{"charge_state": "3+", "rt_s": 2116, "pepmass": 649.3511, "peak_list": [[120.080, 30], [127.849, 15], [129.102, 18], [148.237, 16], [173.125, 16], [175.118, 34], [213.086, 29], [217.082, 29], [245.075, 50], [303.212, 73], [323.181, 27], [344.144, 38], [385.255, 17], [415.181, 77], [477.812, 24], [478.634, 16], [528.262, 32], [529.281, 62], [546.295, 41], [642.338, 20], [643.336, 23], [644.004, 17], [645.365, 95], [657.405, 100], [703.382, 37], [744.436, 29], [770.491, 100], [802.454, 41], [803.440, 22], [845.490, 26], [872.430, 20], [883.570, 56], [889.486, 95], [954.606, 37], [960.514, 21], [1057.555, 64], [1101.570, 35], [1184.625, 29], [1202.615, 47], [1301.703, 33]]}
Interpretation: [Gln->pyro-Glu]-QLPRPQVSPDTVVQDKR (confident)
PTMs: cyclisation to pyroglutamate on the N-terminus | Error: -3.4 ppm | Explained intensity: 54% | Order not shown by the fragments: Q1-Q6, Q14-D15
Peak annotations: 175.12 is y1; 303.21 is y2; 546.30 is y4; 645.37 is y5; 323.18 is y5++; 744.44 is y6; 845.49 is y7; 960.51 is y8; 1057.56 is y9; 529.28 is y9++; 703.38 is b6; 802.45 is b7; 889.49 is b8; 1101.57 is b10; 1202.62 is b11; 1301.70 is b12; 1184.63 is b11-H2O; 642.34 is b12-H2O++; 213.09 is int. PD; 217.08 is int. DT

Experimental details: Taxon: Caenorhabditis elegans. The sample: material: embryos; treatment: heat stress (26 °C); extract: GFP-Trap immunoprecipitation. enzyme=trypsin. Instrument: Orbitrap Exploris 480, HCD.